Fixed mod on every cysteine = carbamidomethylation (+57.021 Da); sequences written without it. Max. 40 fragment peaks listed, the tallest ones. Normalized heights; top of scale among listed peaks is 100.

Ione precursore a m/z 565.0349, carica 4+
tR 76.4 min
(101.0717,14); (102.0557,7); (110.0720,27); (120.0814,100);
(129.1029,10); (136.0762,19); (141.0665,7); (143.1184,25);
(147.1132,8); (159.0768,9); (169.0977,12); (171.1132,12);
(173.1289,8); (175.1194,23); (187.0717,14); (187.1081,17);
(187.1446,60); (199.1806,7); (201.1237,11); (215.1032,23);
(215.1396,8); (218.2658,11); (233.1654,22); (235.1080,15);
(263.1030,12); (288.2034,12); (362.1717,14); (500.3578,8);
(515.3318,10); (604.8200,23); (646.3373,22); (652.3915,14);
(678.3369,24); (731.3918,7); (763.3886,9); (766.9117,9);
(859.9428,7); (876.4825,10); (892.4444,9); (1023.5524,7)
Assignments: [(175.1194, "y1"), (288.2034, "y2"), (515.3318, "y4"), (652.3915, "y5"), (876.4825, "y7"), (1023.5524, "y8"), (604.8200, "y10++"), (678.3369, "y11++"), (763.3886, "y13++"), (215.1032, "b2"), (362.1717, "b3"), (646.3373, "y11-CH4SO++"), (731.3918, "y13-CH4SO++"), (187.1081, "a2"), (143.1184, "int LG-CO"), (159.0768, "int GE-CO"), (171.1132, "int LG"), (187.0717, "int GE"), (235.1080, "int FS"), (263.1030, "int DF"), (101.0717, "Imm-Q"), (102.0557, "Imm-E"), (110.0720, "Imm-H"), (120.0814, "Imm-F")]
Candidate peptides:
- VDFLGEAGIM[Oxidation]GQFSHHNIIR, probability 99%
Molecular formula: C100H153N29O29S
Bonds covered: 11 of 19
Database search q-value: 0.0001
Measured neutral mass: 2256.110 Da

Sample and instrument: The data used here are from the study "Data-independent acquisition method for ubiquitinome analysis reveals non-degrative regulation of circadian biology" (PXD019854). Taxonomy: Homo sapiens. Sample conditions: strain: U2OS; material: cells; treatment: MG132 (proteasome inhibitor); dose: 10 µM; time: 4 h; medium: DMEM with 10% fetal bovine serum; extract: diGly (K-ε-GG) antibody enrichment; fraction: pool P2. Digestion protease: trypsin. Instrument: Q Exactive; fragmentation: HCD.